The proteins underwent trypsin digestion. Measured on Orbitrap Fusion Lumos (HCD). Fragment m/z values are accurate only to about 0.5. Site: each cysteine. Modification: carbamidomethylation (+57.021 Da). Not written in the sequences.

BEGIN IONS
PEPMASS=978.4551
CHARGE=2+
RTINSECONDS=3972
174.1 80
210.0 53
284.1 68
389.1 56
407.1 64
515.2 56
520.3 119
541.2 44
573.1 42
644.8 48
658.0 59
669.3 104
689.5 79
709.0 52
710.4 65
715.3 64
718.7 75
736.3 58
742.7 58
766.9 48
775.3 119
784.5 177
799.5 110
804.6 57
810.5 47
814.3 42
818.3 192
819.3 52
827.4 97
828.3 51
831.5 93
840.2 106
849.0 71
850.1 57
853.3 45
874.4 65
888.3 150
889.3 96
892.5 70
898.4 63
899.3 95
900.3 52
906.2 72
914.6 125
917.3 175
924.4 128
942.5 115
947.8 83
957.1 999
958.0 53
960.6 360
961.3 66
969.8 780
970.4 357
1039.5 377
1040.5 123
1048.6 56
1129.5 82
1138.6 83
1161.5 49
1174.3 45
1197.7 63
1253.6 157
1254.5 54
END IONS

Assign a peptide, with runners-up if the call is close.
[Carbamyl]-TDEEGKDVPDHAVLEMK (high)

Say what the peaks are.
| m/z | ion |
|---|---|
| 389.1 | b3 |
| 407.1 | y3 |
| 520.3 | y4 |
| 669.3 | b12^2 |
| 784.5 | y14^2 |
| 810.5 | y7-NH3 |
| 818.3 | b7 |
| 819.3 | b7 13C |
| 827.4 | y7 |
| 828.3 | y7 13C |
| 849.0 | y15^2 |
| 917.3 | b8 |
| 924.4 | y8-H2O |
| 942.5 | y8 |
| 969.8 | p-H2O^2 |
| 970.4 | p-NH3^2 |
| 1039.5 | y9 |
| 1040.5 | y9 13C |
| 1129.5 | b10 |
| 1138.6 | y10 |
| 1253.6 | y11 |
| 1254.5 | y11 13C |

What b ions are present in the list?
b3, b7, b8, b10 and b12.

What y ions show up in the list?
y3, y4, y7, y8, y9, y10, y11, y14 and y15.

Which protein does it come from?
Heterogeneous nuclear ribonucleoprotein U-like protein 1 (HNRNPUL1, Q9BUJ2), residues 546 to 562.